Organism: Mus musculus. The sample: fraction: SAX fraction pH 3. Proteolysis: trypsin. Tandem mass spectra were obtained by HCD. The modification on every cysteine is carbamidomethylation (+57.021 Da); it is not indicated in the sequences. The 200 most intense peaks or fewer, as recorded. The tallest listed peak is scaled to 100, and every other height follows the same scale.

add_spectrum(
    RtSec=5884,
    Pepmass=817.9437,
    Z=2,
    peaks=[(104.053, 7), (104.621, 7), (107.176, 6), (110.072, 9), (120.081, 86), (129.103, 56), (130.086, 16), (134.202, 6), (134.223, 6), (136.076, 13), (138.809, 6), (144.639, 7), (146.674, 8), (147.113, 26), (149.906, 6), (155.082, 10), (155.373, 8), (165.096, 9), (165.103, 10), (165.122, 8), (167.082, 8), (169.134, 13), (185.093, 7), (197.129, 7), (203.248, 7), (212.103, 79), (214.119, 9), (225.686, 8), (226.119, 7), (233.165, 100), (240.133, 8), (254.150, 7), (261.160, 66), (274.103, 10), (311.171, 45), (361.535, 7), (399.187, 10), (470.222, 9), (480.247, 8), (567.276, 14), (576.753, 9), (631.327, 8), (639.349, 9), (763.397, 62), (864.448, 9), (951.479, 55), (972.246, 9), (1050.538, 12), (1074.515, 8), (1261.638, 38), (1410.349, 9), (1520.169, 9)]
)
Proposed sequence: FILPNVSTPVSDAFK
Confidence: firm, 99%
PTMs: none | Elemental formula: C77H119N17O22 | Precursor mass error: +0.8 ppm | Matched intensity: 75% | From protein: Chromodomain-helicase-DNA-binding protein 7 (Chd7, A2AJK6) | Location: 2454-2468 | Species: Mus musculus | Precursor neutral mass: 1633.873 Da | Residues the ladder does not order: F1-I2, P4-N5, P9-V10, D12-F14
Assigned peaks: y1 at 147.11, y4 at 480.25, y5 at 567.28, y7 at 763.40, y8 at 864.45, y9 at 951.48, y10 at 1050.54, y12 at 1261.64, y12^2 at 631.33, b2 at 261.16, y1-18 at 129.10, y1-17 at 130.09, a2 at 233.17, internal PV-28 at 169.13, internal PV at 197.13, internal PN at 212.10, internal NV at 214.12, internal SDA at 274.10, internal PNV at 311.17, internal PVSD at 399.19, internal PVSDA at 470.22, imm(F) at 120.08